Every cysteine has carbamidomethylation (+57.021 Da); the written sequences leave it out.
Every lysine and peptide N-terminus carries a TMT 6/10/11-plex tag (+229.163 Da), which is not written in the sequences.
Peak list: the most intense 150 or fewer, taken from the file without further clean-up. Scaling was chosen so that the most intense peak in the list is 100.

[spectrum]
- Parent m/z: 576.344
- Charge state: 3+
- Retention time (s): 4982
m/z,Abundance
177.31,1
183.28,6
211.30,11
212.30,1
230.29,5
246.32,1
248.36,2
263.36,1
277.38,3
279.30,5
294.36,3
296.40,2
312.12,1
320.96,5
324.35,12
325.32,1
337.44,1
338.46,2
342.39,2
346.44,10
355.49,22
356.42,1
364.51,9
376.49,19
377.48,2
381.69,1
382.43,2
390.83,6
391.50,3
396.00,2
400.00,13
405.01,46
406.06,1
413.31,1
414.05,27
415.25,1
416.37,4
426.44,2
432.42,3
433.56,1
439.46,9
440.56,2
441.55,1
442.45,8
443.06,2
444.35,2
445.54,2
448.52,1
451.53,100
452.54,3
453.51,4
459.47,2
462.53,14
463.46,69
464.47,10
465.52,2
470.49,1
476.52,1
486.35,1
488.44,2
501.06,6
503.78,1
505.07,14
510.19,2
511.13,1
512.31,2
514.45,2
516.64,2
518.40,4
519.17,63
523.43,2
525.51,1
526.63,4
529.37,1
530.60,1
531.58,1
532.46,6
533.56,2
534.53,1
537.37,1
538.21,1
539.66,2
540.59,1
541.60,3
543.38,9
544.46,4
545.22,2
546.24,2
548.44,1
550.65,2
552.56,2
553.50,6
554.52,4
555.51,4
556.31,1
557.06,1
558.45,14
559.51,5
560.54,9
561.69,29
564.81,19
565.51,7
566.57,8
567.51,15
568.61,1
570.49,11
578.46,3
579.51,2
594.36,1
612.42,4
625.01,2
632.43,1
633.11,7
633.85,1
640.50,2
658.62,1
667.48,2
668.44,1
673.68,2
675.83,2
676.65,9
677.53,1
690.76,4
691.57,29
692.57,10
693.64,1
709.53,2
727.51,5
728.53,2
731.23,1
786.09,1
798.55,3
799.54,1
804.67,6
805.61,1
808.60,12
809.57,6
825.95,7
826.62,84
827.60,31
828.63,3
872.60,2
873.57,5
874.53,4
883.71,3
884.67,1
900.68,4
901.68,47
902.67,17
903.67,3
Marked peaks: 376.49 [y1 +K], 463.46 [y2 +S], 578.46 [y3 +N[+0.9840]], 691.57 [y4 +L], 346.44 [y4 2+], 804.67 [y5 +L], 901.68 [y6 +P], 451.53 [y6 2+], 501.06 [y7 2+ +V], 416.37 [b2 +SV], 553.50 [b3 +H], 640.50 [b4 +S], 727.51 [b5 +S], 364.51 [b5 2+], 826.62 [b6 +V], 414.05 [b6 2+], 462.53 [b7 2+ +P], 519.17 [b8 2+ +L], 676.65 [b11 2+ +LN[+0.9840]S], 560.54 [y3-H2O], 709.53 [b5-H2O], 808.60 [b6-H2O], 405.01 [b6-H2O 2+], 570.49 [prec-H2O 3+], 377.48 [y1 iso1], 464.47 [y2 iso1], 692.57 [y4 iso1], 728.53 [b5 iso1], 805.61 [y5 iso1], 809.57 [b6-H2O iso1], 827.60 [b6 iso1], 902.67 [y6 iso1]
Rank 1: SVHSSVPLLN[+0.9840]SK
Posterior probability: 98%
Elemental formula: C71[13C]8H133N17[15N]2O23
Matched intensity: 61%
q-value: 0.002
Residues the ladder does not order: S1-V2

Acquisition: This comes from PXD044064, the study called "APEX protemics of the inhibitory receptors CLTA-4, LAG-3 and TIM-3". This sample is of Mus musculus origin. enzyme=trypsin. Acquisition: CID on Orbitrap Fusion. The fragment scans are low resolution (about ±0.5 m/z).